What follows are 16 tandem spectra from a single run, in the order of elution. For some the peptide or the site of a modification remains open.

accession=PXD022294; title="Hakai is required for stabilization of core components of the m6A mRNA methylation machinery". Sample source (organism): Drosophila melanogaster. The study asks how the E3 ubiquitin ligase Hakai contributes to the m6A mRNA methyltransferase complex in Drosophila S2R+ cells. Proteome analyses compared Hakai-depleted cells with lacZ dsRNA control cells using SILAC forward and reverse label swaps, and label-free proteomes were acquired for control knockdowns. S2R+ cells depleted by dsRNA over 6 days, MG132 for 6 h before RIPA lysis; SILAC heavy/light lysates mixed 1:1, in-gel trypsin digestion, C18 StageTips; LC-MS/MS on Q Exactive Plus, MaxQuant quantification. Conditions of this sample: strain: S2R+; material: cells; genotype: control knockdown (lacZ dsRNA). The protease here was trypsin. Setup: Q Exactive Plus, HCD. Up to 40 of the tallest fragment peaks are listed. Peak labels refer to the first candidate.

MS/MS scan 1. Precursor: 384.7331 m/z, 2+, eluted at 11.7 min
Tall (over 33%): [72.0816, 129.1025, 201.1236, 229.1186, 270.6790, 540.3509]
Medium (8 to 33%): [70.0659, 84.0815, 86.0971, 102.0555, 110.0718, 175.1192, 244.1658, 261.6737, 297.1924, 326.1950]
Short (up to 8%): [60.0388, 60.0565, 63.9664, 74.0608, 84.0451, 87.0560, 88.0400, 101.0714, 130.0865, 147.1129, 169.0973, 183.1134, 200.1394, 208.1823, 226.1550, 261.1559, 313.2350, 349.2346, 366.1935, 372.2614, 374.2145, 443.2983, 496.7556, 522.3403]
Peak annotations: {"y1 +K": 147.1129, "y2 +P": 244.1658, "y3 +K": 372.2614, "y4 +A": 443.2983, "y5 +P": 540.3509, "y5++": 270.6790, "b2 +VE": 229.1186, "y1-H2O": 129.1025, "y1-NH3": 130.0865, "y2-H2O": 226.1550, "y6-H2O++": 326.1950, "a2": 201.1236, "internal PA": 169.0973, "internal AK": 200.1394, "internal PAK": 297.1924, "imm P": 70.0659, "imm V": 72.0816, "imm E-H2O": 84.0451, "imm K-NH3": 84.0815, "imm E": 102.0555}
Peptide: VEPAKPK
Reliability: 0.85
Bond coverage: 5 of 6

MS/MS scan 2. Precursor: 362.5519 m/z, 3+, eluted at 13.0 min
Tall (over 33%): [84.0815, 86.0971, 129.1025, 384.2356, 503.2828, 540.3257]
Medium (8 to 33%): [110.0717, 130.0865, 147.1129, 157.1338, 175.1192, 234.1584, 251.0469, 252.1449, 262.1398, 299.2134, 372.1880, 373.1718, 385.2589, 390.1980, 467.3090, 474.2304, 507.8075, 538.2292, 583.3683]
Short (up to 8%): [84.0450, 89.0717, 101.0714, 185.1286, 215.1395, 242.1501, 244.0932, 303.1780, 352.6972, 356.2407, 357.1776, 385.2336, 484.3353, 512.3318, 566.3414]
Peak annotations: {"y1 +K": 147.1129, "y2 +D": 262.1398, "y3 +Q": 390.1980, "y9++": 507.8075, "b3 +AKR": 356.2407, "b5 +GV": 512.3318, "y1-H2O": 129.1025, "y1-NH3": 130.0865, "y3-H2O": 372.1880, "y3-NH3": 373.1718, "a5": 484.3353, "imm Q-NH3": 84.0450, "imm K-NH3": 84.0815, "imm L/I": 86.0971, "imm Q": 101.0714}
Peptide: AKRGVLAQDK
Reliability: 0.55
Competing matches: AKRGVALQDK 0.40
Two adjacent residues could be the other way round.

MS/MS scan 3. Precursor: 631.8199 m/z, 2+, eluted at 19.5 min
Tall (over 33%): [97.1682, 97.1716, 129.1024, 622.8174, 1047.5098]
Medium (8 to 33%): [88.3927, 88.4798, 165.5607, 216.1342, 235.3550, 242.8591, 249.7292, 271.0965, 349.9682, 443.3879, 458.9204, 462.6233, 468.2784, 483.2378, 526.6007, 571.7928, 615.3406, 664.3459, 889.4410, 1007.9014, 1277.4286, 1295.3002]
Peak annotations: {"y8": 889.4410, "y10 +GT": 1047.5098, "b2 +SK": 216.1342, "precursor-H2O++": 622.8174}
Peptide: SKGTTDQVEAAR
Reliability: 0.60

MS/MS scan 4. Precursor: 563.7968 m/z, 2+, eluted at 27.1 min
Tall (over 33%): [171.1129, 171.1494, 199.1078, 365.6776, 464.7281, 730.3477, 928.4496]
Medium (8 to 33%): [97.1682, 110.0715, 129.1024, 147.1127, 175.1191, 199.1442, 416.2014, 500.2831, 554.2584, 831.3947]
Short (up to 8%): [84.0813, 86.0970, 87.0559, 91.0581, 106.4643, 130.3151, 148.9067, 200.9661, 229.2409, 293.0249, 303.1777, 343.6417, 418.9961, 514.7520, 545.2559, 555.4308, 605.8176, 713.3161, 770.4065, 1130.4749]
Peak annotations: {"y1 +K": 147.1127, "y7": 730.3477, "y7++": 365.6776, "y8 +T": 831.3947, "y8++": 416.2014, "y9 +P": 928.4496, "y9++": 464.7281, "b2 +VV": 199.1442, "y1-H2O": 129.1024, "y7-NH3": 713.3161, "a2": 171.1494, "internal PT-CO": 171.1129, "internal PT": 199.1078, "imm K-NH3": 84.0813, "imm N": 87.0559}
Peptide: VVPTPNNGNSK
Reliability: 0.80

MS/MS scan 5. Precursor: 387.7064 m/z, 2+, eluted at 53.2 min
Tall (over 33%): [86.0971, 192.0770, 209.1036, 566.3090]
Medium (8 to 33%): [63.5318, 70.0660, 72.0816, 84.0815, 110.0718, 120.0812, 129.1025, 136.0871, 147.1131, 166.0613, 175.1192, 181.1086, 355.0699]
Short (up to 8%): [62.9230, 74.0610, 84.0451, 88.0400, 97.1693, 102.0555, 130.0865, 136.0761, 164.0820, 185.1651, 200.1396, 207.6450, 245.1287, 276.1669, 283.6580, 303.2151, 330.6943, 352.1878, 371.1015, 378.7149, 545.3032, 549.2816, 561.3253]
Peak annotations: no ion series assigned
Peptide: unidentified

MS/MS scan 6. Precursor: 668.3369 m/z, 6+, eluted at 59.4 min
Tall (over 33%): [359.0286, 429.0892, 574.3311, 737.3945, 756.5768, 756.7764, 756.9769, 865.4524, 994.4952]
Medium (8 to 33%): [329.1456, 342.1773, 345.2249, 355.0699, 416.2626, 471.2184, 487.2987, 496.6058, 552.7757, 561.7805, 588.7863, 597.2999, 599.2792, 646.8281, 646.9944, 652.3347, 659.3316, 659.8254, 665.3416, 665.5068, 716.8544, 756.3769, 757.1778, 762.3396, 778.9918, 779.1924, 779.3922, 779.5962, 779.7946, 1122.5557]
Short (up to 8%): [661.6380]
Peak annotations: no ion series assigned
Peptide: none found

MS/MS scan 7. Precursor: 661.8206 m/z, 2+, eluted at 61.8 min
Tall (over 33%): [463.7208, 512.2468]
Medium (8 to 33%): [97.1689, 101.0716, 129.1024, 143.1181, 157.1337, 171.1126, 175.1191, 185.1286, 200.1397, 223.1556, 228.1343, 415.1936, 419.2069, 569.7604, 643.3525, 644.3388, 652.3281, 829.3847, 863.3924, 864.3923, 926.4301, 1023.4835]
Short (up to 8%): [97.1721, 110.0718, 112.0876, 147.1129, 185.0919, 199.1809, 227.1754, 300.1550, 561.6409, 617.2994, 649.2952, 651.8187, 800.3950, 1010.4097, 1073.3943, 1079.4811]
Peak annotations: {"y1 +R": 175.1191, "y7": 617.2994, "y9 +PD": 829.3847, "y9++": 415.1936, "y10 +P": 926.4301, "y10++": 463.7208, "y11 +P": 1023.4835, "y11++": 512.2468, "y12++ +D": 569.7604, "b2 +AL": 185.1286, "b3 +D": 300.1550, "a2": 157.1337, "imm R-NH3": 112.0876}
Peptide: ALDPPPDAEAGGGR
Reliability: 0.90
Bond coverage: 6 of 13

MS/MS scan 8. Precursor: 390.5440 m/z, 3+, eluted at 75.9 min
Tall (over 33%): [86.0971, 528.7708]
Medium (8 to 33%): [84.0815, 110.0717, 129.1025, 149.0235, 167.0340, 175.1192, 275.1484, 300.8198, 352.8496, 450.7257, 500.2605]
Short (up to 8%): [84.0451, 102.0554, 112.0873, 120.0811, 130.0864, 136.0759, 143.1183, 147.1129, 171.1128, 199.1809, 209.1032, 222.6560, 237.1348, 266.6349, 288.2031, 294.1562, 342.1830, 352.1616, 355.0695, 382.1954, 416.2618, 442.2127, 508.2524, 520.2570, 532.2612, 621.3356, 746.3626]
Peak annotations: no ion series assigned
Peptide: no reliable match

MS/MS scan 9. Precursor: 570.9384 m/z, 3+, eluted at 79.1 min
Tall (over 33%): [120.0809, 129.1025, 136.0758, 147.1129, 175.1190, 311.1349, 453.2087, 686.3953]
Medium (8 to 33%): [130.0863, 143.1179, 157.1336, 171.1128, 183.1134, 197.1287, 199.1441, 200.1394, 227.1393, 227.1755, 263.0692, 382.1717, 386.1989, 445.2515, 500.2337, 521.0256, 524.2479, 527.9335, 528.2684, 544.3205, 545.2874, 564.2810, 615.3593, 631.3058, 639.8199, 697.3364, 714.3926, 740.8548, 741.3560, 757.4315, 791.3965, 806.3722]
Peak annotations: no ion series assigned
Peptide: unidentified

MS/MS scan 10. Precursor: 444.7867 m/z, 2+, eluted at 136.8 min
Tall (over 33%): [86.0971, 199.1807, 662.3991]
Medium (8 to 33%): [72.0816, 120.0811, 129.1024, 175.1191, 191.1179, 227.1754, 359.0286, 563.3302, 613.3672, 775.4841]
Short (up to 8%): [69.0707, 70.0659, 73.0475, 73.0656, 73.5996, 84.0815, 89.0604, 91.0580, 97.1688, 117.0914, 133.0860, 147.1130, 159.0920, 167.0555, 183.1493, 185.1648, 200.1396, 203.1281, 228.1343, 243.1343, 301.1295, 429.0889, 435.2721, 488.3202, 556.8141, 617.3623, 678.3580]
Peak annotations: {"y1 +R": 175.1191, "y3 +FI": 435.2721, "y4 +Q": 563.3302, "y5 +V": 662.3991, "y6 +L": 775.4841, "b2 +IL": 227.1754, "a2": 199.1807, "internal VQ-CO": 200.1396, "internal VQ": 228.1343, "imm V": 72.0816, "imm L/I": 86.0971, "imm F": 120.0811}
Peptide: ILVQFIR
Reliability: 0.85
Bond coverage: 5 of 6

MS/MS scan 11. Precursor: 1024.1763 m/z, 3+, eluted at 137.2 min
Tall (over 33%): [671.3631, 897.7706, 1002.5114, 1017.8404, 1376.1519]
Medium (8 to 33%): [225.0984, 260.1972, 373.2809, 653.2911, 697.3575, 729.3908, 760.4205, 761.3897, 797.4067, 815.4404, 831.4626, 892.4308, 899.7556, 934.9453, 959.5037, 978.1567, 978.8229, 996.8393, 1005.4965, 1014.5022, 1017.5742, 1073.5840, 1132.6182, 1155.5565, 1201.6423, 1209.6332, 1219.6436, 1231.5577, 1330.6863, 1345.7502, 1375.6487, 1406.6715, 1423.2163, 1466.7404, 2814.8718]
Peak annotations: no ion series assigned
Peptide: unidentified

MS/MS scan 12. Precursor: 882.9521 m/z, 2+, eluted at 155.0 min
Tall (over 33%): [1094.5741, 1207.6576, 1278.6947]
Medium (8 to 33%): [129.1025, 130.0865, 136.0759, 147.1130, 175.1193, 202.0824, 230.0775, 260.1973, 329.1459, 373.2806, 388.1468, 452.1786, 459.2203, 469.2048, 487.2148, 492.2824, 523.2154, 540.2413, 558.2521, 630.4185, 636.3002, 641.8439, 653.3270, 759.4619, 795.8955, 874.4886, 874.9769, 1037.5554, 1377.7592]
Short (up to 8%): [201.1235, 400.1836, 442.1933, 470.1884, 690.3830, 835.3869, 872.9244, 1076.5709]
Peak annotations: no ion series assigned
Peptide: no reliable match

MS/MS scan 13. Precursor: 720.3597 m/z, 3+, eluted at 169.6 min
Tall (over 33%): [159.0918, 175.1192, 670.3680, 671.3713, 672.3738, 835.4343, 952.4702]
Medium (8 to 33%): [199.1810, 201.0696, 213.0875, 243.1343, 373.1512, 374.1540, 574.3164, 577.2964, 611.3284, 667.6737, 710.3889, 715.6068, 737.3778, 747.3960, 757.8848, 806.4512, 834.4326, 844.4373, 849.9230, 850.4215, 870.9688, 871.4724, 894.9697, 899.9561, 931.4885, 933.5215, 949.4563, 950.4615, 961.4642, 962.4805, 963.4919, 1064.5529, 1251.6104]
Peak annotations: no ion series assigned
Peptide: unknown

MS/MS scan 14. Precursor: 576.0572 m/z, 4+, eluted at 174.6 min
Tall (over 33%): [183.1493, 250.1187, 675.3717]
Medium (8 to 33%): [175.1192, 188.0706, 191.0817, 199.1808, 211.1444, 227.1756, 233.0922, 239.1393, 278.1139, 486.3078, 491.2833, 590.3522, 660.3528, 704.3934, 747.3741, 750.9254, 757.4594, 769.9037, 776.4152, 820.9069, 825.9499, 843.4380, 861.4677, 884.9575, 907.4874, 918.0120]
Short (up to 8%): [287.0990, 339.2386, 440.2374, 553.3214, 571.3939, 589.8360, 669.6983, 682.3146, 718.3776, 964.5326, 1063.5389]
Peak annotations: no ion series assigned
Peptide: no confident match

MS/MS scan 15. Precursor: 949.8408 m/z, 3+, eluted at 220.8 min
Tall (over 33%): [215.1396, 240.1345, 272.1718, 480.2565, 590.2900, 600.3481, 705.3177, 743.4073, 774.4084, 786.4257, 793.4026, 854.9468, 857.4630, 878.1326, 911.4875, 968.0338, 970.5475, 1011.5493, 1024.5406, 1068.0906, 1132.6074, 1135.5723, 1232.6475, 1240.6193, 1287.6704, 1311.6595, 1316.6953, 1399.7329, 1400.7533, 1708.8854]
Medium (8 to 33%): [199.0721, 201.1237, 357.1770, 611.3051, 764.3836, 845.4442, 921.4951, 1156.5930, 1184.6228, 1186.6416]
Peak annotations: no ion series assigned
Peptide: no peptide assigned

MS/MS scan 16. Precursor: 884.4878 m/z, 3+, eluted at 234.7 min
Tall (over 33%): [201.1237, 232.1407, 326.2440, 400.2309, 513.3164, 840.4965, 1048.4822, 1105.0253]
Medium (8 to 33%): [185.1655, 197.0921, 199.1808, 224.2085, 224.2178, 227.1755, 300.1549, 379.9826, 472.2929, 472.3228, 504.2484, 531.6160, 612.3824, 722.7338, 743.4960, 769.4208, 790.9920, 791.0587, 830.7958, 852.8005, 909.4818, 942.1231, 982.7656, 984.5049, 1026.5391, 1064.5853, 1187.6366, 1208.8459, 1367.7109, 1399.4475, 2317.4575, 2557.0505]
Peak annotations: no ion series assigned
Peptide: no peptide assigned